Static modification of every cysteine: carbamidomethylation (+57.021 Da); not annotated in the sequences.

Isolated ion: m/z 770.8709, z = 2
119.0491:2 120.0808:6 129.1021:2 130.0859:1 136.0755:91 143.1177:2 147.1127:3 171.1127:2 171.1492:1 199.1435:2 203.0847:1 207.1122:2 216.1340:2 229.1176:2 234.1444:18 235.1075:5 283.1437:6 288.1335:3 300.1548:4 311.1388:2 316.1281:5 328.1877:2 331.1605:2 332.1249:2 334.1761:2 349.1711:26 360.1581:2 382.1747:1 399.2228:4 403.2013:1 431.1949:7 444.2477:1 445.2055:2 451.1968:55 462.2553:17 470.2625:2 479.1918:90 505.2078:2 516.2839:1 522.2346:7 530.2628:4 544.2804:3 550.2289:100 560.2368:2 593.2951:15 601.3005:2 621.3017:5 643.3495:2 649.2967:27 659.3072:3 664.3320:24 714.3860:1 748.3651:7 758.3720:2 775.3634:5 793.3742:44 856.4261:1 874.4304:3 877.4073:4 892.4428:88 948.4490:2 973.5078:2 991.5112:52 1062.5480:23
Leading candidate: (-17.03)-QGFYAVVEAMIDSK
How sure: 0.99
Other candidates: none close
Mods: cyclisation to pyroglutamate on the N-terminus
Formula: C70H105N15O22S
Calculated mass: 1539.7279 Da
Cleavages seen: 11 of 13
Protein: Phycobiliprotein ApcE (apcE, Q55544)
Protein's organism: Synechocystis sp.
Peak assignments: imm F (120.0808), y1-H2O (129.1021), y1-NH3 (130.0859), imm Y (136.0755), int AV-CO (143.1177), y1 (147.1127), int AV (171.1127), int VV-CO (171.1492), int VV (199.1435), int AM (203.0847), int YA-CO (207.1122), y2-H2O (216.1340), int VE (229.1176), y2 (234.1444), int YA (235.1075), int FY-CO (283.1437), a3 (288.1335), int VEA (300.1548), int FY (311.1388), b3 (316.1281), int VVE (328.1877), y3-H2O (331.1605), int EAM (332.1249), int YAV (334.1761), y3 (349.1711), int MID (360.1581), int FYA (382.1747), int AVVE (399.2228), int VEAM (431.1949), y4-H2O (444.2477), a4 (451.1968), y4 (462.2553), b4 (479.1918), a5 (522.2346), b5 (550.2289), y5 (593.2951), a6 (621.3017), b6 (649.2967), y6 (664.3320), b7 (748.3651), y7-H2O (775.3634), y7 (793.3742), y8-H2O (874.4304), b8 (877.4073), y8 (892.4428), b9 (948.4490), y9-H2O (973.5078), y9 (991.5112), y10 (1062.5480)

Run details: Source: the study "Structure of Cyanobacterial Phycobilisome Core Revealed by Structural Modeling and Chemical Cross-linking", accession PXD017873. Biological source: Synechocystis sp. PCC 6803 substr. GT-S. Sample conditions: treatment: BS3 chemical cross-linking. The peptides come from proteins digested with trypsin. Tandem mass spectra were obtained on Q Exactive HF.